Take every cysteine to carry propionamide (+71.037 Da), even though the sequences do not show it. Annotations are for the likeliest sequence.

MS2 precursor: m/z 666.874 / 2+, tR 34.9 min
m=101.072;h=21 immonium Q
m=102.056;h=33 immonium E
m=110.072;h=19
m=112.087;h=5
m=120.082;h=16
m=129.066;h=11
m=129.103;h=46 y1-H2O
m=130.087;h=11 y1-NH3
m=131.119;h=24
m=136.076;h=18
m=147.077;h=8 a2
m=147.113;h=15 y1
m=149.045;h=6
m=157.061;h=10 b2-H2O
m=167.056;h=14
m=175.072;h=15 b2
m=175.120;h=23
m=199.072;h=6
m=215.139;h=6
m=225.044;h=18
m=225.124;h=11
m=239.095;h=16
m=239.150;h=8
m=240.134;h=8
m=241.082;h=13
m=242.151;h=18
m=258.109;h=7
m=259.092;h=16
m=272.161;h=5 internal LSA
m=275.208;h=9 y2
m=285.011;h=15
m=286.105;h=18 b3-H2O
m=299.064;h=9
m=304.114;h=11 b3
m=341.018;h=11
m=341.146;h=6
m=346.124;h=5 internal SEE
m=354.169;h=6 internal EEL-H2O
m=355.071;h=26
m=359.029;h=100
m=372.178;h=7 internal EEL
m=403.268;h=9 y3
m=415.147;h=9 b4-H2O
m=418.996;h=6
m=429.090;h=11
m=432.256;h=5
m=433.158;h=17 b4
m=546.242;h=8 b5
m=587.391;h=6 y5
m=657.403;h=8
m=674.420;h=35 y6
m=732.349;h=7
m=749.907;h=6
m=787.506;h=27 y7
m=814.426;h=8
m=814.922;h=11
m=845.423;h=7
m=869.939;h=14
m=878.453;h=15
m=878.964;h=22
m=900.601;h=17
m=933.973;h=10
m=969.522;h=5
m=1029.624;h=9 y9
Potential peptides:
- SSEELLSALQKK | 0.99
Mods: none
Molecular formula: C57H101N15O21
Theoretical neutral mass: 1331.7296 Da
Cleavages seen: 9 of 11
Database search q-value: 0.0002
Taxon: Homo sapiens

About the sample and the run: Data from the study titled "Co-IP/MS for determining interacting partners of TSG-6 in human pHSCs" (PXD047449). Organism of origin: Homo sapiens. Sample conditions: material: primary hepatic stellate cells; treatment: vehicle (PBS); time: 2 h; extract: anti-His tag co-immunoprecipitation. The proteins had been digested by trypsin. Setup: Orbitrap Fusion, HCD.